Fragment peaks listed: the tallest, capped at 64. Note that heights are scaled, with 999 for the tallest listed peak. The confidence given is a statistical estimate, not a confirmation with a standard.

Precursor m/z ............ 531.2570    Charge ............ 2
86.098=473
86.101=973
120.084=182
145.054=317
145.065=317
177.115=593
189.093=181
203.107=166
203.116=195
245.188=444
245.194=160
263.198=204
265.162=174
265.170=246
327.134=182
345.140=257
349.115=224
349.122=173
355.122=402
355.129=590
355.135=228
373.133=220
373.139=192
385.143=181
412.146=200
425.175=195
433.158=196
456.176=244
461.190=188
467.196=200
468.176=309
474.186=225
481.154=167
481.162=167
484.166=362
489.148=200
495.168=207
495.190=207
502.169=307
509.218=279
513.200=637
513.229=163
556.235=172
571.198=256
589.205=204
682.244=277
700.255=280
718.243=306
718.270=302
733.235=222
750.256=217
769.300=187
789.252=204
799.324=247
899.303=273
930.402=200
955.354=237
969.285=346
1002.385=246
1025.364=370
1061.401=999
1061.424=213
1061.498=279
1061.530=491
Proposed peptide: SEQEDEVLL
Estimated confidence: moderate
Alternative assignments: EAGSEDIDIL [very low]
Marked peaks (first sequence): 86.098 is imm(L/I), 245.188 is y2, 327.134 is b3-H2O, 345.140 is b3, 456.176 is b4-H2O, 474.186 is b4, 571.198 is b5-H2O, 589.205 is b5, 700.255 is b6-H2O, 718.243 is b6, 799.324 is b7-H2O, 930.402 is b8, 1061.498 is prec

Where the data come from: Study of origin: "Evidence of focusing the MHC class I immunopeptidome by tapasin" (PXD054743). The sample originates from Homo sapiens. Sample conditions: strain: LCL 721.220; material: B-lymphoblast cell line; genotype: HLA-B*44:05 with tapasin; extract: MHC class I immunoaffinity purified peptides, acid eluted; fraction: 6. Take into account that no protease digestion was applied to these peptides. Data acquired on TripleTOF 5600.